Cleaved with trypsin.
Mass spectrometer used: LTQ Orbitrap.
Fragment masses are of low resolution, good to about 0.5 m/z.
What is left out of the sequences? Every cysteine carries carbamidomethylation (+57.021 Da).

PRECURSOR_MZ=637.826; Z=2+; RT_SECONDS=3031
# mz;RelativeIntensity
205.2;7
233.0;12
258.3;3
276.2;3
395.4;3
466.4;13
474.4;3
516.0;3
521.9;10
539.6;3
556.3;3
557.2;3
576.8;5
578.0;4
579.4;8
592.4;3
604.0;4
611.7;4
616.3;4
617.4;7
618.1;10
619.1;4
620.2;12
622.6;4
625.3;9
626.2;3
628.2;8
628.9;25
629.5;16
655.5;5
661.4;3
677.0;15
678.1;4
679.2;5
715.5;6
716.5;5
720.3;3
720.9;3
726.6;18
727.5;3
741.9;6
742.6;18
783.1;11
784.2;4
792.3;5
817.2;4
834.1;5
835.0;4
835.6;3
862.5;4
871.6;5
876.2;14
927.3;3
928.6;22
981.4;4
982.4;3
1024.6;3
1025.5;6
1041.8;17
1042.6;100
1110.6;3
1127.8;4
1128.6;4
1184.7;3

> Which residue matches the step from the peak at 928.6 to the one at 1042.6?
It works out to 114.0, which fits asparagine (N) (residue mass 114.0).

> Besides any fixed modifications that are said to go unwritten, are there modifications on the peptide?
Modified: yes (a heavy SILAC label on K11).

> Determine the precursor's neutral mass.
Evaluating 2 × (m/z − 1.00728) gives 1273.637 Da.

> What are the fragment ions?
y3 +LEK(+6) 395.4
y4 +A 466.4
y5 +I 579.4
y6 +Y 742.6
y7 +E 871.6
y8 +G 928.6
y9 +N 1042.6
y9(2+) 521.9
b2 +TM 233.0
y9-H2O 1024.6
y9-NH3 1025.5
b6-NH3 679.2
b7-NH3 792.3
b8-H2O 862.5
a2 205.2
precursor-H2O(2+) 628.9

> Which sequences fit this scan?
TMNGEYIALEK(+6)
Estimated confidence: 0.99